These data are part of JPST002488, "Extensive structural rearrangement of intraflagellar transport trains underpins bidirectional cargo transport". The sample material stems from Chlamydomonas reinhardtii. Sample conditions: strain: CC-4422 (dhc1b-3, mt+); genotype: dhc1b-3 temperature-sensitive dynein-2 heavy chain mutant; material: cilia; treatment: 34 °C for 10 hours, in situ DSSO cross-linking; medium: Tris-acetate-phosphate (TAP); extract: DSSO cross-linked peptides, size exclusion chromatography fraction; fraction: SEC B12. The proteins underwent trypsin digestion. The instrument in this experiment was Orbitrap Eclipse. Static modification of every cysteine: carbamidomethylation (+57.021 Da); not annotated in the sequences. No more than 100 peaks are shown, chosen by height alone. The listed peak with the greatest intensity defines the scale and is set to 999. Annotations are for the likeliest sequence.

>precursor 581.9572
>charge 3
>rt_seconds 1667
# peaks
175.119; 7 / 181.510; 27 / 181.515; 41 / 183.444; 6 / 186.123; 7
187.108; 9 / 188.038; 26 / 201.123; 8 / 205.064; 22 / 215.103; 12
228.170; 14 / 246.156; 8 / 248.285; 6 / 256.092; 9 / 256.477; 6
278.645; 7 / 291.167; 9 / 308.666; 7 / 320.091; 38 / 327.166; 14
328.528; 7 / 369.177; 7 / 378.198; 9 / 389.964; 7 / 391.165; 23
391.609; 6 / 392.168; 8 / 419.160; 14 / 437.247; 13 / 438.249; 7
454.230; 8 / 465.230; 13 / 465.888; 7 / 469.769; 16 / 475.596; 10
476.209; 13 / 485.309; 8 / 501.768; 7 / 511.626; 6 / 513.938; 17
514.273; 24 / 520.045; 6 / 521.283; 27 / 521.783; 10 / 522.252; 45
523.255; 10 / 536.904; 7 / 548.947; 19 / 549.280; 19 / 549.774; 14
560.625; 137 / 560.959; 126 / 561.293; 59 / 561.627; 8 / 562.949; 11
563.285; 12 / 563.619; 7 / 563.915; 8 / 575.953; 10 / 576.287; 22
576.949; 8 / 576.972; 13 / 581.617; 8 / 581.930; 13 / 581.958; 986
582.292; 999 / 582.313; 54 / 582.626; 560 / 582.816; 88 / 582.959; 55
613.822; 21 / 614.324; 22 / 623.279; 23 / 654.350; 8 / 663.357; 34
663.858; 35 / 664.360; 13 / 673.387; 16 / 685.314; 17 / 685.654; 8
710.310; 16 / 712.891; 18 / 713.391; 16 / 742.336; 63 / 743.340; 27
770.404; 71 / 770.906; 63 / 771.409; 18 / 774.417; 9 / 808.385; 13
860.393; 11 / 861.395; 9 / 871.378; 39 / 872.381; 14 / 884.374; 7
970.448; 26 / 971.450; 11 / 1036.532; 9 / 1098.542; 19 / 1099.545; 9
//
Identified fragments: y3 +SGK at 291.167, y4 +S at 378.198, y5 +S at 465.230, y6 +G at 522.252, y7 +Y at 685.314, y8 +G at 742.336, y9 +E at 871.378, y10 +V at 970.448, y11 +K at 1098.542, y11++ at 549.774, y12++ +K at 613.822, y13++ +V at 663.357, y14++ +V at 712.891, y14+++ at 475.596, y15++ +D at 770.404, y15+++ at 513.938, y16+++ +M[+15.9949] at 562.949, b2 +GM[+15.9949] at 205.064, b3 +D at 320.091, b4 +V at 419.160, b7 +VKK at 774.417, b8++ +V at 437.247, b9++ +E at 501.768, y2-H2O at 186.123, y2-NH3 at 187.108, y13-H2O++ at 654.350, b3-CH4SO at 256.092, b5-CH4SO at 454.230, a4 at 391.165, precursor-CH4SO+++ at 560.625, precursor-H2O+++ at 575.953, precursor-NH3+++ at 576.287, precursor+++ at 581.958, DV internal at 215.103, VK internal at 228.170, KKVE internal at 485.309, a4 iso1 at 392.168, y15+++ iso1 at 514.273, y6 iso1 at 523.255, precursor-CH4SO+++ iso1 at 560.959, precursor-CH4SO+++ iso2 at 561.293, precursor-CH4SO+++ iso3 at 561.627, y16+++ iso1 at 563.285, y16+++ iso2 at 563.619, precursor+++ iso1 at 582.292, precursor+++ iso2 at 582.626, precursor+++ iso3 at 582.959, y12++ iso1 at 614.324, y13++ iso1 at 663.858, y13++ iso2 at 664.360, y14++ iso1 at 713.391, y8 iso1 at 743.340, y15++ iso1 at 770.906, y15++ iso2 at 771.409, y9 iso1 at 872.381, y10 iso1 at 971.450, y11 iso1 at 1099.545
Best hit: GM[+15.9949]DVVKKVEGYGSSSGK - 0.99
Modified residues: oxidation on M2 | Chemical formula: C73H122N20O27S | Calculated mass: 1742.8509 Da | Error: -0.6 ppm | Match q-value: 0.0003 | Precursor neutral mass: 1742.850 Da | Order not fixed by the main ion series: S15-K17